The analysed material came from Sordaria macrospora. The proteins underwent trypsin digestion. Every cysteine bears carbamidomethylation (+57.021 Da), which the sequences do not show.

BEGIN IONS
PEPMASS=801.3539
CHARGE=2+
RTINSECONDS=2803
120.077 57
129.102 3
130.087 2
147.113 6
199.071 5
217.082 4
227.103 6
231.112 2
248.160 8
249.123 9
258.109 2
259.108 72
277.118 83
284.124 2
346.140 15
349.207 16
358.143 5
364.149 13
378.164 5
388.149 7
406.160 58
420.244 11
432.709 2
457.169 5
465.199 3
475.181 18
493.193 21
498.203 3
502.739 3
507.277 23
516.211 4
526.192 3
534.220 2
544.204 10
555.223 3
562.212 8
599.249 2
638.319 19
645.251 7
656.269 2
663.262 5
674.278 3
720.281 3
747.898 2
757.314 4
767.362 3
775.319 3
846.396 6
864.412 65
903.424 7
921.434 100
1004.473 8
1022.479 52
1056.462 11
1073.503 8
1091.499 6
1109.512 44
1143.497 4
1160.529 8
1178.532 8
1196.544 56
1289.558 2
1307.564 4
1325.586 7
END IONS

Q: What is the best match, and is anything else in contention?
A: (+42.01)-SFESSTGPEMSATTK (firm, 99%)

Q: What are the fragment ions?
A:
921.434,y(9)
277.118,b(2)
259.108,b(2)-H2O
864.412,y(8)
406.160,b(3)
1196.544,y(12)
1022.479,y(10)
1109.512,y(11)
507.277,y(5)
493.193,b(4)
638.319,y(6)
475.181,b(4)-H2O
349.207,y(3)
346.140,int. FES-H2O
364.149,int. FES
420.244,y(4)
249.123,a(2)
248.160,y(2)
1178.532,y(12)-H2O
562.212,b(5)-H2O
1004.473,y(10)-H2O
1325.586,y(13)
903.424,y(9)-H2O
388.149,b(3)-H2O
147.113,y(1)
1091.499,y(11)-H2O
227.103,int. PE
846.396,y(8)-H2O
663.262,b(6)-H2O
199.071,int. ES-H2O
358.143,int. PEM
378.164,a(3)
516.211,int. PEMSA
217.082,int. ES
720.281,b(7)-H2O
129.102,y(1)-H2O
502.739,y(10)-H2O²⁺
767.362,y(7)
465.199,a(4)
284.124,int. GPE
432.709,y(8)²⁺
130.087,y(1)-NH3